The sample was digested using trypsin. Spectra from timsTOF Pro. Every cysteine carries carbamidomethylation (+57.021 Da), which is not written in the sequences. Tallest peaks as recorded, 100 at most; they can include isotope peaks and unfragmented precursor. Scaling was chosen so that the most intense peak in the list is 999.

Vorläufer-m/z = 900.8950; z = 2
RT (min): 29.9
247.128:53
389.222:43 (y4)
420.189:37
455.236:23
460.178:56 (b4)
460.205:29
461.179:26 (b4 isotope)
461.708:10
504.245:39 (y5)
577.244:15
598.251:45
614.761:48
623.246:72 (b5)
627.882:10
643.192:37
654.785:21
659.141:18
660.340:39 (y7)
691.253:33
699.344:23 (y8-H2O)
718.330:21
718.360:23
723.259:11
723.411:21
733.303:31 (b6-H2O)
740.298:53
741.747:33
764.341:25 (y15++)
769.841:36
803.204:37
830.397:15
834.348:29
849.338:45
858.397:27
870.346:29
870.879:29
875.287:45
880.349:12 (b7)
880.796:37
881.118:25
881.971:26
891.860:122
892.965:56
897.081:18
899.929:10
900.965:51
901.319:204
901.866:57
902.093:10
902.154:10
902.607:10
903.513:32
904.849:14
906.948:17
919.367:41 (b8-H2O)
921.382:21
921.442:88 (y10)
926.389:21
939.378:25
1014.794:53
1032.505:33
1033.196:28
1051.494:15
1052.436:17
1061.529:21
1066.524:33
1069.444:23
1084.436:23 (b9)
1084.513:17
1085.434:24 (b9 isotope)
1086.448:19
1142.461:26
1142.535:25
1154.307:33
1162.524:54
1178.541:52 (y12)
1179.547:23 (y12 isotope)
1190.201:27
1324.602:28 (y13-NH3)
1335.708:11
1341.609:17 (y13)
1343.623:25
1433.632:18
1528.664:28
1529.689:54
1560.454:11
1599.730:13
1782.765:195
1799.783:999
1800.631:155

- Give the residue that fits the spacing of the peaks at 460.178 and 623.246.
  Taking the difference yields 163.068, in agreement with tyrosine (Y), residue mass 163.063.

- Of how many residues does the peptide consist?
  Peptide length = 17 residues.

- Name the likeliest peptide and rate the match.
  - SWADYQEGFGGVDGQGK | 99%

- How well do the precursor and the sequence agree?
  We calculate m/z 900.8948, so the error is +0.2 ppm.

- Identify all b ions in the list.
  b4, b5, b7 and b9.